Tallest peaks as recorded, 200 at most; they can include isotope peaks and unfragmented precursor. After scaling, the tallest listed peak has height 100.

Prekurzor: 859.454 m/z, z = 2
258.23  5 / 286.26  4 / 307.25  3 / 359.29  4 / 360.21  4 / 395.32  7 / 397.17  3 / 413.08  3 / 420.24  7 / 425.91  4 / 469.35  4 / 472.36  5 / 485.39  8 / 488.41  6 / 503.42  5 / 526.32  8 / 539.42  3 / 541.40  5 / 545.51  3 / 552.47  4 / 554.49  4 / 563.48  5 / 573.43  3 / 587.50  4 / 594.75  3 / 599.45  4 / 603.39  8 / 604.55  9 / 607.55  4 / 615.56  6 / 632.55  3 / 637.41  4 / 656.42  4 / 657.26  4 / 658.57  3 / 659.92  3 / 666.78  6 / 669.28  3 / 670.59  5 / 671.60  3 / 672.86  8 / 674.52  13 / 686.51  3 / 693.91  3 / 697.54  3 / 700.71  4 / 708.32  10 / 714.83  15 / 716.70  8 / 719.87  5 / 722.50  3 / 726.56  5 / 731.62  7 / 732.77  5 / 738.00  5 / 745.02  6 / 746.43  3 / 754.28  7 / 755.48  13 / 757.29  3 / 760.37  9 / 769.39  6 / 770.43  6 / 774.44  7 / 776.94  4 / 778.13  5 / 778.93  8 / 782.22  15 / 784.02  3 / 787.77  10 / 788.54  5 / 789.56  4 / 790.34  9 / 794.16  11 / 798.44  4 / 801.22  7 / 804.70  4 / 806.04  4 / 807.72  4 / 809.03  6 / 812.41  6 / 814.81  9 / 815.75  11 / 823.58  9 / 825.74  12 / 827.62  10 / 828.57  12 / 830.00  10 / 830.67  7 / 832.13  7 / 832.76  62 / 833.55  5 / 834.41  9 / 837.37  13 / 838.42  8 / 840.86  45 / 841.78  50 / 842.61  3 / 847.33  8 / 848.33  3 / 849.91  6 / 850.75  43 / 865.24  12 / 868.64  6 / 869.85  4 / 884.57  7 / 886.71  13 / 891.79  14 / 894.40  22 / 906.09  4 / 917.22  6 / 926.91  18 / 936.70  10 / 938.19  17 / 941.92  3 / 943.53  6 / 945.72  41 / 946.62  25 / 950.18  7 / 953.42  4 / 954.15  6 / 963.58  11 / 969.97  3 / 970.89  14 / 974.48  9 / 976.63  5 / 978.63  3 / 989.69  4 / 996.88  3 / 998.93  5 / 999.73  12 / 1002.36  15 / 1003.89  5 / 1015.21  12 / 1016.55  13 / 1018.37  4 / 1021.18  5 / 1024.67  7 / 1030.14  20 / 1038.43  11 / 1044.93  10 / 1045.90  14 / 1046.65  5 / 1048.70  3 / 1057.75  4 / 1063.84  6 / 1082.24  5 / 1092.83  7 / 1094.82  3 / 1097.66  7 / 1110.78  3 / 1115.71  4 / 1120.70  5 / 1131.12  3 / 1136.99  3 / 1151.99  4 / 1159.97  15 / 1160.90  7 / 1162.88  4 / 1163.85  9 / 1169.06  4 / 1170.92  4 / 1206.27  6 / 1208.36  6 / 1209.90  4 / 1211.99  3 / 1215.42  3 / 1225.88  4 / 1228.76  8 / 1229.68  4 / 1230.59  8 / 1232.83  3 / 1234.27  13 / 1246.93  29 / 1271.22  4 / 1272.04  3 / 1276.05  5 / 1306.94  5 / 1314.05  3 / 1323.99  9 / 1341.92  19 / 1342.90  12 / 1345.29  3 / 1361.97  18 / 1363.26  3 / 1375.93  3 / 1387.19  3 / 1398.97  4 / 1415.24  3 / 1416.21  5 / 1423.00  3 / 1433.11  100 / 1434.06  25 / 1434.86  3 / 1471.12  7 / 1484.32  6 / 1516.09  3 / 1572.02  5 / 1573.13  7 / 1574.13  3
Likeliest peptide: WVADSDVITQLIETK
Conf.: 99%
Alternative assignments: none found
Modified residues: none
Molecular formula: C77H124N18O26
Bonds covered: 11 of 14
Species: Selaginella moellendorffii
Neutral mass: 1716.893 Da
Order not fixed by the main ion series: W1-V2, E13-T14
What each peak is: 674.52 (b6) | 731.62 (y6) | 755.48 (b7-18) | 832.76 (y7) | 850.75 (parent-18^2+) | 868.64 (b8-18) | 886.71 (b8) | 945.72 (y8) | 946.62 (y8 isotope) | 1044.93 (y9) | 1115.71 (b10) | 1159.97 (y10) | 1160.90 (y10 isotope) | 1246.93 (y11) | 1323.99 (b12-18) | 1341.92 (b12) | 1342.90 (b12 isotope) | 1361.97 (y12) | 1433.11 (y13) | 1434.06 (y13 isotope) | 1572.02 (b14)

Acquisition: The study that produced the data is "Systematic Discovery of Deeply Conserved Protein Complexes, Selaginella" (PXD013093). Sample from Selaginella moellendorffii. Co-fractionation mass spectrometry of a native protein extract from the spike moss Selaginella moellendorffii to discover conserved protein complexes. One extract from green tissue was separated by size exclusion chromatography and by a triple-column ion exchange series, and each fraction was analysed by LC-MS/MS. Recorded for this sample: run type: fraction series; material: green tissue; extract: native protein extract, size exclusion chromatography; fraction: SEC fraction 40. The peptides come from proteins digested with trypsin. These spectra were measured on Orbitrap Fusion Lumos. The fragment scans are low resolution (about ±0.5 m/z).